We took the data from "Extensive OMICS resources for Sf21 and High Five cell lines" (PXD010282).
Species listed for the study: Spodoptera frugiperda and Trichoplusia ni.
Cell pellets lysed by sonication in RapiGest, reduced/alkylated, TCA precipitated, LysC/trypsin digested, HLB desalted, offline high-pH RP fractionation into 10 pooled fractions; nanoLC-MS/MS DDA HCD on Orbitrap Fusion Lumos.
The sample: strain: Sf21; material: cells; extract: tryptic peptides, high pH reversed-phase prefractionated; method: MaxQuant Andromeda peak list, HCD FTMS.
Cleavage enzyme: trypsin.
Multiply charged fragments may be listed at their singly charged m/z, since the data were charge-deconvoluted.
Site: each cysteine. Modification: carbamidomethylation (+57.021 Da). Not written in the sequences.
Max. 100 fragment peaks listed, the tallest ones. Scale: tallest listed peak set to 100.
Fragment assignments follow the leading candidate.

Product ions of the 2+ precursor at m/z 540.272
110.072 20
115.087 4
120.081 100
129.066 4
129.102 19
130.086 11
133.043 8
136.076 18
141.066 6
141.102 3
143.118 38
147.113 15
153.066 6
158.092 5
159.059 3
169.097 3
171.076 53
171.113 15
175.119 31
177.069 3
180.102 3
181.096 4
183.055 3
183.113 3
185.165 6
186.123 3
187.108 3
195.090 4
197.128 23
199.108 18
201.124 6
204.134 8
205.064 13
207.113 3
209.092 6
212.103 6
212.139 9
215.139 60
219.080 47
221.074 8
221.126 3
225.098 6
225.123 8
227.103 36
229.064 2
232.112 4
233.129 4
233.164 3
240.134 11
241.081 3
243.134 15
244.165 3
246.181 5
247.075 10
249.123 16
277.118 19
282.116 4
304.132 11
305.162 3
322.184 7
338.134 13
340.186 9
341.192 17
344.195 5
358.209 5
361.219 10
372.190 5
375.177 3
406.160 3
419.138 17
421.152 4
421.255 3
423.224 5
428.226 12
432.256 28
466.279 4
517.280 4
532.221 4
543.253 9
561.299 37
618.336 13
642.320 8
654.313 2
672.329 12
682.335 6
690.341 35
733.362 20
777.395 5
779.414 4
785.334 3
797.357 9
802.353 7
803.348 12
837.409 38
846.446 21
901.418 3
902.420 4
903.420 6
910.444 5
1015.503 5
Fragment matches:
175.119	y1
361.219	y3
432.256	y4
561.299	y5
690.341	y6
837.409	y7
243.134	b2
158.092	y1-NH3
344.195	y3-NH3
672.329	y6-H2O
225.123	b2-H2O
372.190	b3-H2O
215.139	a2
406.160	internal FEE
120.081	Imm-F
Potential peptides: {"ELFEEASVR": "confident, 99%"}
Modified residues: none | Matched intensity: 33% | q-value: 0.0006 | Species: Spodoptera frugiperda | Measured neutral mass: 1078.529 Da | Order not fixed by the main ion series: E1-L2, S7-V8